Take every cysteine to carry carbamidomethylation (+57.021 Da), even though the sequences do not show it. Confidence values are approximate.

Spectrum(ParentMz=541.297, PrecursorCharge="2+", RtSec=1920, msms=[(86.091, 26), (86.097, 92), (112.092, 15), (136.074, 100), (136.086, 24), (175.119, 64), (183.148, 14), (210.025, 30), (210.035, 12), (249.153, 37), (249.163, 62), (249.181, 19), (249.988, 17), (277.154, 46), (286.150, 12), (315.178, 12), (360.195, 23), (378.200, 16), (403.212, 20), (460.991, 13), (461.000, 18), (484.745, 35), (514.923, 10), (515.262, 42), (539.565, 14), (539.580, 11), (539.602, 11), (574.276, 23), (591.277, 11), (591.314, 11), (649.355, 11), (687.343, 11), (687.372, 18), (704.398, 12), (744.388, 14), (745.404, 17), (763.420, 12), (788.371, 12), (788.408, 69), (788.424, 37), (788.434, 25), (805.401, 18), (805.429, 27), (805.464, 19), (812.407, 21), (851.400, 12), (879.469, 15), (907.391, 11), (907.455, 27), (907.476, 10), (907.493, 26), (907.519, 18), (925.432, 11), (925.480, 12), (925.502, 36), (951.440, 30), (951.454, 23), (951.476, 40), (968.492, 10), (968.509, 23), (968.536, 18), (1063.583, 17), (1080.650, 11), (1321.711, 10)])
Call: IYTLMRER - 0.99
PTMs: none
Matched intensity: 45%
Protein match: Large ribosomal subunit protein uL29 (rpmC, A0A2U8NMW7)
Protein positions: 57-64
Taxon: Streptomyces globisporus
Measured neutral mass: 1080.579 Da
Residues whose order the peaks leave open: M5-E7
Ions assigned: immonium L/I 86.10, immonium Y 136.07, y1 175.12, a2 249.16, b2 277.15, y2-H2O 286.15, b3-H2O 360.20, b3 378.20, y7++ 484.75, y4-NH3 574.28, y4 591.31, y5-NH3 687.37, y5 704.40, y6-NH3 788.41, y6 805.43, a7 879.47, b7 907.48, y7-NH3 951.48, y7 968.49

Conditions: Species sampled: Streptomyces globisporus. Sample details: strain: M1 (rhizosphere isolate); material: mycelium (intracellular proteins); time: 3 days; extract: tryptic/Lys-C peptides of TCA-precipitated protein. Digestion protease: trypsin. Tandem mass spectra were obtained on TripleTOF 5600.